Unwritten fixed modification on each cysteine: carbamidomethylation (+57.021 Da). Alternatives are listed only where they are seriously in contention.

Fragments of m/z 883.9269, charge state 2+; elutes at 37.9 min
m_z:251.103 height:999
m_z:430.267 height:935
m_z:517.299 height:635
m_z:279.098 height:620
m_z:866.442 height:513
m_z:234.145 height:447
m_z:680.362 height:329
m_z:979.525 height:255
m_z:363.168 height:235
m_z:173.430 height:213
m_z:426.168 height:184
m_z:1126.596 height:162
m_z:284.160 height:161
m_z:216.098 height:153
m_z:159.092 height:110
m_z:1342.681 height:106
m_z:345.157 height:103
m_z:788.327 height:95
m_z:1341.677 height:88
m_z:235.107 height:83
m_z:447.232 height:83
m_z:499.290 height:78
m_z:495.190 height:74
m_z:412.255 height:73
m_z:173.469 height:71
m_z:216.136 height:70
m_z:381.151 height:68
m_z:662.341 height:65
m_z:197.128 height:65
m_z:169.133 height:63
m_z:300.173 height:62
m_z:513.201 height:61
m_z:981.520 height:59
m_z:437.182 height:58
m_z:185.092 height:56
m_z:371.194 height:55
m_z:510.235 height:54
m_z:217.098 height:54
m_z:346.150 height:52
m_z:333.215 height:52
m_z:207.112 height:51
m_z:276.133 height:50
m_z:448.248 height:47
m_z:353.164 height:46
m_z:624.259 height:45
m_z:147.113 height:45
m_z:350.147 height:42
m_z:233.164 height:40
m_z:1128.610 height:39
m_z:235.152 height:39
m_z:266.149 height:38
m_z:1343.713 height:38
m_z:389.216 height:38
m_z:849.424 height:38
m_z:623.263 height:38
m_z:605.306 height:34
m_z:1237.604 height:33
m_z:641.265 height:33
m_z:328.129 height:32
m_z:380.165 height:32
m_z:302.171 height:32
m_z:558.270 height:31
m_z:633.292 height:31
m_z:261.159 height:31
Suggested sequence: DYFSQFIWYSPVSK (99%)
Formula: C87H115N17O23
Calculated monoisotopic mass: 1765.8352 Da
Error: +2.3 ppm
Share of listed intensity explained: 86%
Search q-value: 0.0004
Taxon: Fusobacterium nucleatum
Observed mass: 1765.839 Da
Annotated peaks:
| m/z | ion |
|---|---|
| 147.113 | y1 |
| 159.092 | imm. W |
| 169.133 | int PV-CO |
| 185.092 | int SP |
| 197.128 | int PV |
| 207.112 | int FS-CO |
| 216.098 | int SQ |
| 216.136 | y2-H2O |
| 217.098 | int FS-H2O |
| 233.164 | int FI-CO |
| 234.145 | y2 |
| 235.107 | int FS |
| 251.103 | a2 |
| 261.159 | int FI |
| 266.149 | int SPV-H2O |
| 276.133 | int QF |
| 279.098 | b2 |
| 284.160 | int SPV |
| 300.173 | int IW |
| 333.215 | y3 |
| 345.157 | int FSQ-H2O |
| 363.168 | int FSQ |
| 371.194 | int SPVS |
| 389.216 | int QFI |
| 412.255 | y4-H2O |
| 426.168 | b3 |
| 430.267 | y4 |
| 437.182 | int WYS |
| 495.190 | b4-H2O |
| 499.290 | y5-H2O |
| 510.235 | int FSQF |
| 513.201 | b4 |
| 517.299 | y5 |
| 641.265 | b5 |
| 680.362 | y6 |
| 788.327 | b6 |
| 849.424 | y7-NH3 |
| 866.442 | y7 |
| 979.525 | y8 |
| 1126.596 | y9 |
| 1341.677 | y11 |
| 1342.681 | y11 M+1 |

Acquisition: The sample was obtained from Fusobacterium nucleatum subsp. nucleatum ATCC 23726. Recorded for this sample: strain: ATCC 23726. The digesting enzyme was trypsin. Instrument: Orbitrap Fusion, HCD.